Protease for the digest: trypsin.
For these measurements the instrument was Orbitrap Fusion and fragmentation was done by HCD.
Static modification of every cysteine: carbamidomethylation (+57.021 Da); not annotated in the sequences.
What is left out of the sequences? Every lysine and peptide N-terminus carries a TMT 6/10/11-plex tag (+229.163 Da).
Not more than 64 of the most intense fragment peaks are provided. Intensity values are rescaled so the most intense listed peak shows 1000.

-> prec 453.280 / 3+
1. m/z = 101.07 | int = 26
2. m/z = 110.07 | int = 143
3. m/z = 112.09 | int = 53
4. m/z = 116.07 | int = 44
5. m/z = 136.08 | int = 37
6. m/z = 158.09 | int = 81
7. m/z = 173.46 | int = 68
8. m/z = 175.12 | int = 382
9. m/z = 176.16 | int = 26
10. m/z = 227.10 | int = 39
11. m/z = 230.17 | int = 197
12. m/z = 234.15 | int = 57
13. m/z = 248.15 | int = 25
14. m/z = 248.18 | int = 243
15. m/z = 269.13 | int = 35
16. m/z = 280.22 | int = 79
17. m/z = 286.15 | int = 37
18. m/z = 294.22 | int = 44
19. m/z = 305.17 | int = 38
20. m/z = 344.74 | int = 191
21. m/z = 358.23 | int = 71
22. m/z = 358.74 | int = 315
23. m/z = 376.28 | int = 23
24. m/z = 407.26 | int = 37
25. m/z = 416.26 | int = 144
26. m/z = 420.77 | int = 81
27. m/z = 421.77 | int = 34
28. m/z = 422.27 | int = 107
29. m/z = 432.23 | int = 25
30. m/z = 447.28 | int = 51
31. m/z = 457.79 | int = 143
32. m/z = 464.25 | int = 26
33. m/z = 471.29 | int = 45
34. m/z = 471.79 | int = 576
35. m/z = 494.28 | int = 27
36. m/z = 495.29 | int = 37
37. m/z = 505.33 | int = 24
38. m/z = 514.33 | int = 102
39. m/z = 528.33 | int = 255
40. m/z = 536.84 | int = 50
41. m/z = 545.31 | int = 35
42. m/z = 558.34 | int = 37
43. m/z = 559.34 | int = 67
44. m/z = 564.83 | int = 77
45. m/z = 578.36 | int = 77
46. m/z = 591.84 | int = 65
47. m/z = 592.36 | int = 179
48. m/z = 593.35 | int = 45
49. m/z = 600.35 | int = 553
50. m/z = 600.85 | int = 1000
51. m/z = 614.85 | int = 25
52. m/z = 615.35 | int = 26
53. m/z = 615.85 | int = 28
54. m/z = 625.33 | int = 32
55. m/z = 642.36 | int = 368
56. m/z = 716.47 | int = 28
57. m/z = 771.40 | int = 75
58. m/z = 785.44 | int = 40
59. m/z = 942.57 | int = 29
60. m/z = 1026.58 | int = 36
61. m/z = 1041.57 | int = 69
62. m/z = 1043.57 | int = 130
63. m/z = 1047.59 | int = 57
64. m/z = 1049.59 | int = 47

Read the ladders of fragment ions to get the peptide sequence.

At charge 3+, a precursor m/z of 453.280 gives a neutral mass of 1356.818 Da.

From the C-terminus, the y series, with water plus one proton (19.018) as its origin:
y1 175.12: +156.10 = R
y3 416.26: +241.14 = a gap, perhaps L/I + Q
y4 545.31: +129.05 = E
y5 642.36: +97.05 = P
y6 771.40: +129.04 = E
Step from the final y ion to the whole peptide (MH+): 586.43 = K(+229.16) with the terminal +229.16

The b series goes from the N-terminus, and its starting value is a proton (1.007):
b2 716.47: +715.46 = a gap, perhaps E + K(+229.16), after taking off the terminal +229.16
b4 942.57: +226.10 = a gap, perhaps E + P
What is left from the last b ion to MH+ less water: 397.24 = an open gap

What the steps support is KEPE{241.14}R; they leave the rest open.

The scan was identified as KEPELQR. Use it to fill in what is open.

- LQ: calculated 241.143, observed 241.14
The peptide's calculated mass is 1356.813 Da.

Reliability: 99%
What each peak is: 101.07 imm(Q), 112.09 imm(R-NH3), 158.09 y1-NH3, 175.12 y1, 230.17 tag ion, 286.15 y2-NH3, 294.22 b1++, 358.74 b2++, 407.26 b3++, 416.26 y3, 447.28 precursor-H2O+++, 471.79 b4++, 528.33 b5++, 545.31 y4, 592.36 b6++, 625.33 y5-NH3, 642.36 y5, 716.47 b2, 771.40 y6, 942.57 b4